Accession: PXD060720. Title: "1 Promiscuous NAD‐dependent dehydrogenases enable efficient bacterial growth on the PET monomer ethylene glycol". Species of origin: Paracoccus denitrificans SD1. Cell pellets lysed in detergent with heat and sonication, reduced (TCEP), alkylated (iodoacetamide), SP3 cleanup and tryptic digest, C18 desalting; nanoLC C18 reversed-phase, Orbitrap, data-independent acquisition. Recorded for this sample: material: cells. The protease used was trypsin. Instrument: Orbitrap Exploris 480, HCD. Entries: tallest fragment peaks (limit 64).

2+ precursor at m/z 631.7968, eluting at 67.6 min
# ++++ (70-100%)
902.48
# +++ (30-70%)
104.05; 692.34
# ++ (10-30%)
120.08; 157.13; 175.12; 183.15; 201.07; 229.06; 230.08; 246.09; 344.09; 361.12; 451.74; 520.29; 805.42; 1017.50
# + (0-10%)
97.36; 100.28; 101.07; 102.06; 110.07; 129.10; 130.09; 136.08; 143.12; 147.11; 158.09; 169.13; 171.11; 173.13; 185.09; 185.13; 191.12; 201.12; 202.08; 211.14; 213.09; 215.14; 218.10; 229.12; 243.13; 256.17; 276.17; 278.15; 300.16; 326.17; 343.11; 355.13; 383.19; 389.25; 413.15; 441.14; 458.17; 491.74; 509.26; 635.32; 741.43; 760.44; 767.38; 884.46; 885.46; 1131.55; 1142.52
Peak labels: [(175.12, "y_1"), (276.17, "y_2"), (389.25, "y_3"), (520.29, "y_4"), (635.32, "y_5"), (692.34, "y_6"), (805.42, "y_7"), (902.48, "y_8"), (451.74, "y_8²⁺"), (1017.50, "y_9"), (509.26, "y_9²⁺"), (1131.55, "y_10"), (246.09, "b_2"), (361.12, "b_3"), (458.17, "b_4"), (158.09, "y_1-NH3"), (884.46, "y_8-H2O"), (885.46, "y_8-NH3"), (229.06, "b_2-NH3"), (343.11, "b_3-H2O"), (344.09, "b_3-NH3"), (441.14, "b_4-NH3"), (218.10, "a_2"), (143.12, "LG-CO internal"), (171.11, "LG internal"), (183.15, "PL-CO internal"), (185.09, "DP-CO internal"), (202.08, "ND-CO internal"), (211.14, "PL internal"), (213.09, "DP internal"), (215.14, "LT internal"), (230.08, "ND internal"), (326.17, "DPL internal"), (383.19, "DPLG internal"), (104.05, "imm M")]
Candidate sequences:
* MNDPLGDMLTR | 99%
Modifications: none
Molecular formula: C51H87N15O18S2
Mass error: -0.4 ppm
Bonds covered: 10 of 10
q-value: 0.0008
From protein: Small ribosomal subunit protein uS8 (rpsH, A1B041)
Species: Paracoccus denitrificans
Measured neutral mass: 1261.579 Da
Stretches of unproven order: none